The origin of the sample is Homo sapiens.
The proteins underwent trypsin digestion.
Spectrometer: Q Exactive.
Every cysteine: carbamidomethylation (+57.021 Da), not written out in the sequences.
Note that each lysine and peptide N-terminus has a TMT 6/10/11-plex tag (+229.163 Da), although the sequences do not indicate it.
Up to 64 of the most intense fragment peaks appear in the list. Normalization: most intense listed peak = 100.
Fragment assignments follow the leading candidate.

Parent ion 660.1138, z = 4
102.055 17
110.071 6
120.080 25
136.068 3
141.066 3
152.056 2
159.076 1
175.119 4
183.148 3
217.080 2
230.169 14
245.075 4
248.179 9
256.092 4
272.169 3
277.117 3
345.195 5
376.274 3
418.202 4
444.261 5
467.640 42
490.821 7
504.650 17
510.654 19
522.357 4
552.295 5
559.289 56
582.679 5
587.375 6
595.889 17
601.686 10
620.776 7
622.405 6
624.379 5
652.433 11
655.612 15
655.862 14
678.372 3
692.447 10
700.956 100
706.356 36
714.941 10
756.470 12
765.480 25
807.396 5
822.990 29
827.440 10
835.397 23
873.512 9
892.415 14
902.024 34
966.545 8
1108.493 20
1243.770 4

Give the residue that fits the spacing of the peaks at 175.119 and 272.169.
For a gap of 97.050, the match is proline (P), with residue mass 97.053.

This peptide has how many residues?
Peptide length = 17 residues.

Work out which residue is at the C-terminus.
Arginine, symbol R.

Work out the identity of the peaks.
175.119 [y(1) +R], 272.169 [y(2) +P], 522.357 [y(5)^2 +GKK], 595.889 [y(6)^2 +F], 652.433 [y(7)^2 +I], 700.956 [y(8)^2 +P], 467.640 [y(8)^3], 765.480 [y(9)^2 +E], 510.654 [y(9)^3], 822.990 [y(10)^2 +D], 873.512 [y(11)^2 +T], 582.679 [y(11)^3], 902.024 [y(12)^2 +G], 601.686 [y(12)^3], 966.545 [y(13)^2 +E], 345.195 [b(1) +D], 444.261 [b(2) +V], 559.289 [b(3) +D], 706.356 [b(4) +F], 835.397 [b(5) +E], 892.415 [b(6) +G], 1108.493 [b(8) +TD], 587.375 [y(6)-17^2], 692.447 [y(8)-17^2], 756.470 [y(9)-18^2], 655.612 [prec-18^4], 655.862 [prec-17^4], 141.066 [internal-GT-18], 159.076 [internal-GT], 217.080 [internal-TD], 245.075 [internal-DE], 277.117 [internal-FE], 102.055 [immonium E], 120.080 [immonium F], 230.169 [tag ion]

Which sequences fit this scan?
DVDFEGTDEPIFGKKPR [confident, 99%]

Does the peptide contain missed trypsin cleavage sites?
1, C-terminal to K14.